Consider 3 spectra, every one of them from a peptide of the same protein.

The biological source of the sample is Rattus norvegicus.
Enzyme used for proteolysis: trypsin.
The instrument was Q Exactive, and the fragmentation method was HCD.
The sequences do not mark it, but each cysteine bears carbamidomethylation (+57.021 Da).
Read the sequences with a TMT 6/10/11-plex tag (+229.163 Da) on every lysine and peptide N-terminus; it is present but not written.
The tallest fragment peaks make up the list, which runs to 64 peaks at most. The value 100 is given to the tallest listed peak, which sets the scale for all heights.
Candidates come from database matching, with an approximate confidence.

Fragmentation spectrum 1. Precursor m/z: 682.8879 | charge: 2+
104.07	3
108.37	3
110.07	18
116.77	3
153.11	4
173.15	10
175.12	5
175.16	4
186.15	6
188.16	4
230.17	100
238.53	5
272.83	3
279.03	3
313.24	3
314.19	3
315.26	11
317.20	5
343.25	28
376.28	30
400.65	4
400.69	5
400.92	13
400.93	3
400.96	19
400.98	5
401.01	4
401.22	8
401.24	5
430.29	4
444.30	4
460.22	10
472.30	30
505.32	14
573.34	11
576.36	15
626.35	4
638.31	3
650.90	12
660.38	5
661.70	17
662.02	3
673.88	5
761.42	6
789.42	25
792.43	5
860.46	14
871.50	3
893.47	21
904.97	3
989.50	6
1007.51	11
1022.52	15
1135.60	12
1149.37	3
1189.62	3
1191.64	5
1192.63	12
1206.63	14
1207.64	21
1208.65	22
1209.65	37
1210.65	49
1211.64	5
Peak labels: 230.17 intact tag, 315.26 a1+, 343.25 b1+, 376.28 y1+, 444.30 a2+, 472.30 b2+, 505.32 y2+, 573.34 b3+, 576.36 y3+, 660.38 b4+, 673.88 parent-H2O++, 761.42 a5+, 789.42 b5+, 792.43 y5+, 860.46 b6+, 893.47 y6+, 989.50 b7+, 1022.52 y7+
Rank 1: LETSEAEK
Estimated probability: 0.99

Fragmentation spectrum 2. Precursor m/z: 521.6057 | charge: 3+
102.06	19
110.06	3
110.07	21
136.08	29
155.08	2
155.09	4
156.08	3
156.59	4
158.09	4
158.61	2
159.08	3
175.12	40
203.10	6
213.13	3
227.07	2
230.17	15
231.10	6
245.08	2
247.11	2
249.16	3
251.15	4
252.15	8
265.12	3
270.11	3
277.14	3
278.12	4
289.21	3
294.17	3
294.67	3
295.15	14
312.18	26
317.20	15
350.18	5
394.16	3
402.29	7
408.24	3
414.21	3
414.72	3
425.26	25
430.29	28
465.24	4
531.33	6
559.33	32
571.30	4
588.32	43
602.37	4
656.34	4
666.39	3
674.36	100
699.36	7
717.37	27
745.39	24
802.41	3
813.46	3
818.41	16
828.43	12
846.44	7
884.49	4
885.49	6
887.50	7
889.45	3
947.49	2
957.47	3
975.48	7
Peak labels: 102.06 E immonium, 110.07 H immonium, 136.08 Y immonium, 156.59 y2++, 158.09 y1-NH3+, 175.12 y1+, 203.10 internal TE-CO, 213.13 y3++, 227.07 internal ED-H2O, 230.17 intact tag, 231.10 internal TE, 245.08 internal ED, 251.15 internal IH, 289.21 a1+, 294.17 y2-H2O+, 294.67 y4++, 295.15 y2-NH3+, 312.18 y2+, 317.20 b1+, 350.18 y5-H2O++, 394.16 internal TEY, 402.29 a2+, 408.24 y3-NH3+, 414.21 internal YIH, 425.26 y3+, 430.29 b2+, 531.33 a3+, 559.33 b3+, 571.30 y4-NH3+, 588.32 y4+, 656.34 b4-H2O+, 674.36 b4+, 699.36 y5-H2O+, 717.37 y5+, 745.39 b5+, 818.41 y6+, 828.43 b6-H2O+, 846.44 b6+, 889.45 y7+, 947.49 a7+, 957.47 b7-H2O+, 975.48 b7+
Rank 1: SLEDATEYIHR
Estimated probability: 0.99

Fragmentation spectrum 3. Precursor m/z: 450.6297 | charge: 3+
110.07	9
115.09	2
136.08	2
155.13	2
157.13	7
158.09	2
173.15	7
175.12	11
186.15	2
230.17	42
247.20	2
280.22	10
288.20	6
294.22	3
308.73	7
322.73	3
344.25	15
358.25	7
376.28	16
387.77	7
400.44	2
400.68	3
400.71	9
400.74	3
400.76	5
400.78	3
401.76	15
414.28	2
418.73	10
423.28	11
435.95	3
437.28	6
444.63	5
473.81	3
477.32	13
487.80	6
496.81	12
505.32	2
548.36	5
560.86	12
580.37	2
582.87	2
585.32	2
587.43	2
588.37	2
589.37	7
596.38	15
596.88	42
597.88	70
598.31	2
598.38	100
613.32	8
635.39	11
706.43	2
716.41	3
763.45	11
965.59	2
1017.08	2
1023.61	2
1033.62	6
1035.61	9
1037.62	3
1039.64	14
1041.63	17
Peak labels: 230.17 intact tag, 294.22 b1++, 322.73 b2++, 358.25 b3++, 376.28 y1+, 401.76 b4++, 437.28 b5++, 444.63 parent-H2O+++, 477.32 y2+, 487.80 b6++, 548.36 y3+, 587.43 b1+, 635.39 y4+, 706.43 y5+, 763.45 y6+
Rank 1: KGASATK
Estimated probability: 0.99

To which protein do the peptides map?
Ankycorbin (Rai14, Q5U312).

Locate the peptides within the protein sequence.
KGASATK (42-48), LETSEAEK (444-451), SLEDATEYIHR (666-676).

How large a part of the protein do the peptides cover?
The peptides cover 26 of the 978 residues, i.e. 3%.